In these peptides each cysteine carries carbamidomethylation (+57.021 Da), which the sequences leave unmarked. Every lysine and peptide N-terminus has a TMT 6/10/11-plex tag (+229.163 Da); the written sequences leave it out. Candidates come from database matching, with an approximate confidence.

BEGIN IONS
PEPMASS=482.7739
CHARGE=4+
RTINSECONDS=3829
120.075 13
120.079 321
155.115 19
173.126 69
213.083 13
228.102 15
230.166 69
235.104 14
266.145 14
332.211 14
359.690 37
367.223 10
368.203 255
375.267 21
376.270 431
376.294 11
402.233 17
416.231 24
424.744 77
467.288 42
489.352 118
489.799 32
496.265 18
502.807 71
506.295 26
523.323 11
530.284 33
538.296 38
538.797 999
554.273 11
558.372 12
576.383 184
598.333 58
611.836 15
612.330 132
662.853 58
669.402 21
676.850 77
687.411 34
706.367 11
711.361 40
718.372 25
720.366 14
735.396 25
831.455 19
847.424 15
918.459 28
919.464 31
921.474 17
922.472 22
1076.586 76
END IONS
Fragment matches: y_1+ +K 376.27, y_2+ +L 489.35, y_3+ +S 576.38, b_1+ +H 367.22, b_2+ +R 523.32, b_4+ +PD 735.40, b_4++ 368.20, b_5++ +L 424.74, b_7+ +LD 1076.59, b_7++ 538.80, b_8++ +F 612.33, b_9++ +E 676.85, b_10++ +S 720.37, y_3-H2O+ 558.37, y_4-H2O+ 687.41, b_2-NH3+ 506.30, b_4-NH3+ 718.37, b_4-NH3++ 359.69, b_5-NH3+ 831.46, b_5-NH3++ 416.23, b_7-NH3++ 530.28, b_10-H2O++ 711.36, int(PD) 213.08, int(PDLLD) 554.27, imm F 120.08, whole tag 230.17
Candidate: HRPDLLDFESLK
Probability correct: 99%
Could also be: n/a
Calculated mass: 1927.0933 Da
Mass error: -13.9 ppm
Bond coverage: 9 of 11
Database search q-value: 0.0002
Observed mass: 1927.066 Da
Residues whose order the peaks leave open: P3-D4, L6-D7

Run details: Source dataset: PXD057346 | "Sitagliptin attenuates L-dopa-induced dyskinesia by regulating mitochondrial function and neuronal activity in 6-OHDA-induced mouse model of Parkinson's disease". Taxonomy: Mus musculus. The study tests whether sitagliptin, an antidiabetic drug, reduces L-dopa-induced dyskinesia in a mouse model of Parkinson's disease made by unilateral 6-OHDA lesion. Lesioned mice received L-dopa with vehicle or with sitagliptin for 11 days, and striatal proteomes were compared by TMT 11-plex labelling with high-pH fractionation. Striatal proteins digested on S-Trap with trypsin/LysC, TMT 11-plex labelled, pooled, high-pH reversed-phase fractionated into 24 fractions; nanoLC on C18 with Orbitrap Exploris 240 plus FAIMS Pro (CV -45/-60), HCD MS/MS. Conditions of this sample: run type: fraction series; material: striatum; mixed conditions: vehicle + L-dopa and sitagliptin + L-dopa; fraction: fraction 03. Cleavage enzyme: trypsin. Fragment spectra were generated by HCD and measured on Orbitrap Exploris 240.